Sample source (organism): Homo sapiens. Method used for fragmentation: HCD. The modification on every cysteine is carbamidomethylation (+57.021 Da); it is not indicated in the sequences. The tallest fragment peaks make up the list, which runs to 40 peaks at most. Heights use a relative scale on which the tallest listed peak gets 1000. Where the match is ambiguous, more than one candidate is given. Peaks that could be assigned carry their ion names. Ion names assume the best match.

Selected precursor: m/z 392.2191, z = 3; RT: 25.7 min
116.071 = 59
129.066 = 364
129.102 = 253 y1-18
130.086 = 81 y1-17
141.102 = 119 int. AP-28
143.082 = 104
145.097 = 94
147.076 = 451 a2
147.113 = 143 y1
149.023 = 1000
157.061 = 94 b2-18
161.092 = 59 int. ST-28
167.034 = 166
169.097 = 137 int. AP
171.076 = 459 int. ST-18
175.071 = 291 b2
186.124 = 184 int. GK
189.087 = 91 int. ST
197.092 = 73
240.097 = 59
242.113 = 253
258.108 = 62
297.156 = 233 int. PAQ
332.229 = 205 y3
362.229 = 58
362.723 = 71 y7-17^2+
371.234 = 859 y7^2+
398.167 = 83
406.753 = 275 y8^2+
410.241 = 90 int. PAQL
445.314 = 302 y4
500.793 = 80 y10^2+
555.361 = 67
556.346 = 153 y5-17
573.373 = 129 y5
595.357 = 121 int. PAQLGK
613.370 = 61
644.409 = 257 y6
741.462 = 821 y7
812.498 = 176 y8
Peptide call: SSSTAPAQLGKK - very high, 99%
Calculated mass: 1173.6354 Da | Precursor error: +0.1 ppm | Intensity explained: 71% | Bond coverage: 8 of 11 | Protein: Signal recognition particle receptor subunit beta (SRPRB, Q9Y5M8) | Protein positions: 217-228 | Order taken from the database: S3-T4, G10-K11